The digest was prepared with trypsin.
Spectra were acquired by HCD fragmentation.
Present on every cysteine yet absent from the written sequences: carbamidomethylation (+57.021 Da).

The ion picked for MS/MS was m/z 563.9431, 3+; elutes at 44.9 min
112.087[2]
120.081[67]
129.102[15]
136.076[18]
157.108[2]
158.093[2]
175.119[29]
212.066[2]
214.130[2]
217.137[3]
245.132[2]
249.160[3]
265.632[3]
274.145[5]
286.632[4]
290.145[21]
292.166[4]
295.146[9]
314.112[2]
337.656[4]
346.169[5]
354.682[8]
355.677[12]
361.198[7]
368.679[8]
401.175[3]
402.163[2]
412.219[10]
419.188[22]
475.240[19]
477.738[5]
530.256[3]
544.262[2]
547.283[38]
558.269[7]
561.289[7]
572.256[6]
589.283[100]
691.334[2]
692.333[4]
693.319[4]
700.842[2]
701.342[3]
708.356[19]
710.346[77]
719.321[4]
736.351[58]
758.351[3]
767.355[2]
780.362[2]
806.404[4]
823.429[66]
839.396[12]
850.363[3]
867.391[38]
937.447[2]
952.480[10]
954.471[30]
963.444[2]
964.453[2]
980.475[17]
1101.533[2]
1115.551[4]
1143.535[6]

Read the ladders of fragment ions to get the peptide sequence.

The 3+ precursor at m/z 563.9431 corresponds to a neutral mass of 1688.807 Da.

y series, C-terminal residue first, counted from water plus a proton (19.018):
y1 175.119: +156.101 = R
y2 290.145: +115.026 = D
y3 419.188: +129.043 = E
y4 547.283: +128.095 = K
y5 710.346: +163.063 = Y
y6 823.429: +113.083 = L/I
y7 954.471: +131.042 = M
y8 1101.533: +147.062 = F
Beyond the last y ion, up to the whole peptide (MH+): 588.28 = a gap, left open

Starting from a proton (1.007), the b series reads from the N-terminus:
b2 214.130: +213.123 = a mass that would fit G + R, or N + V
b3 361.198: +147.068 = F
b4 475.240: +114.042 = N
b5 589.283: +114.043 = N
b6 736.351: +147.068 = F
b7 867.391: +131.040 = M
b8 980.475: +113.084 = L/I
b9 1143.535: +163.060 = Y

That gives <213.123>FNNFMLYKEDR; these steps do not settle the rest. Read L as L or I.

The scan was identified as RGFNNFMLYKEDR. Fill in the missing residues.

RG weighs 213.123, for the gap of 213.123.
Total: 1688.809 Da calculated, 1688.807 Da from the precursor.

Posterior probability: 99%
Identified fragments: 175.119 y1+ +R, 290.145 y2+ +D, 419.188 y3+ +E, 547.283 y4+ +K, 274.145 y4++, 710.346 y5+ +Y, 355.677 y5++, 823.429 y6+ +L, 412.219 y6++, 954.471 y7+ +M, 477.738 y7++, 1101.533 y8+ +F, 767.355 y12++, 214.130 b2+ +RG, 361.198 b3+ +F, 475.240 b4+ +N, 589.283 b5+ +N, 295.146 b5++, 736.351 b6+ +F, 368.679 b6++, 867.391 b7+ +M, 980.475 b8+ +L, 1143.535 b9+ +Y, 700.842 b11++ +KE, 758.351 b12++ +D, 157.108 y1-H2O+, 158.093 y1-NH3+, 401.175 y3-H2O+, 402.163 y3-NH3+, 530.256 y4-NH3+, 265.632 y4-NH3++, 692.333 y5-H2O+, 693.319 y5-NH3+, 806.404 y6-NH3+, 937.447 y7-NH3+, 572.256 b5-NH3+, 286.632 b5-NH3++, 719.321 b6-NH3+, 850.363 b7-NH3+, 963.444 b8-NH3+, 561.289 a5+, 708.356 a6+, 839.396 a7+, 952.480 a8+, 1115.551 a9+, 558.269 precursor-NH3+++, 217.137 int ML-CO, 245.132 int ML, 292.166 int YK, 112.087 R-NH3 immonium, 120.081 F immonium, 136.076 Y immonium, 701.342 b11++ isotope, 964.453 b8-NH3+ isotope